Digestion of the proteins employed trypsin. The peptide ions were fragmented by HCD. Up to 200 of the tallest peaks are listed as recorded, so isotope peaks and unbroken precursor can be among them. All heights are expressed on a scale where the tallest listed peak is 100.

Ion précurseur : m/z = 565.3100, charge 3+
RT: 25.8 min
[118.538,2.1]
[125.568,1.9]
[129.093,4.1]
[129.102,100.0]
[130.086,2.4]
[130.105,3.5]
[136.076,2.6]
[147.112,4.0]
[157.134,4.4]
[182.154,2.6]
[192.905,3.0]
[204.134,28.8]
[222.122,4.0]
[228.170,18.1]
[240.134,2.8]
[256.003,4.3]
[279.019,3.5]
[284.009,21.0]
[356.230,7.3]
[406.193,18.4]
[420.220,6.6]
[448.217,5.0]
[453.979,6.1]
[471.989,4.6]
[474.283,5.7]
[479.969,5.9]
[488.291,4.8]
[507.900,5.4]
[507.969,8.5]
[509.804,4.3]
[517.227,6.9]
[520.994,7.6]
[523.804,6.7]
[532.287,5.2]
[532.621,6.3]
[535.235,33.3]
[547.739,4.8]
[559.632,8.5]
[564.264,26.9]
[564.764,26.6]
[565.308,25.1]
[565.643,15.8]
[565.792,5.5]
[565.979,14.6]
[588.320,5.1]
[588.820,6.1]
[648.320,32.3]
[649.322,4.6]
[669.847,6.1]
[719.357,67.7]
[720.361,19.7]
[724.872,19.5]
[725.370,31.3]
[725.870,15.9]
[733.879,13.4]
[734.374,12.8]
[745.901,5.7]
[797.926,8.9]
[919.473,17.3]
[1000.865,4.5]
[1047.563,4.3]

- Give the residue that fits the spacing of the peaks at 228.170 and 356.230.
  Spacing 128.060 -> glutamine (Q), residue mass 128.059.

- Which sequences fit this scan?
  VKQYKQSLAIESDGK
Conf.: confident

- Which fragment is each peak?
  129.102 = y(1)-H2O; 130.086 = y(1)-NH3; 130.105 = y(1)-H2O iso1; 136.076 = imm Y; 147.112 = y(1); 204.134 = y(2); 228.170 = b(2); 356.230 = b(3); 406.193 = y(4); 517.227 = y(5)-H2O; 523.804 = b(9)(2+); 532.287 = y(14)(3+); 532.621 = y(14)(3+) iso1; 535.235 = y(5); 559.632 = precursor-NH3(3+); 565.308 = precursor(3+); 565.643 = precursor(3+) iso1; 565.979 = precursor(3+) iso2; 588.320 = y(11)(2+); 588.820 = y(11)(2+) iso1; 648.320 = y(6); 649.322 = y(6) iso1; 669.847 = y(12)(2+); 719.357 = y(7); 720.361 = y(7) iso1; 724.872 = y(13)-H2O(2+); 725.370 = y(13)-NH3(2+); 725.870 = y(13)-NH3(2+) iso1; 733.879 = y(13)(2+); 734.374 = y(13)(2+) iso1; 745.901 = b(13)(2+); 797.926 = y(14)(2+); 919.473 = y(9)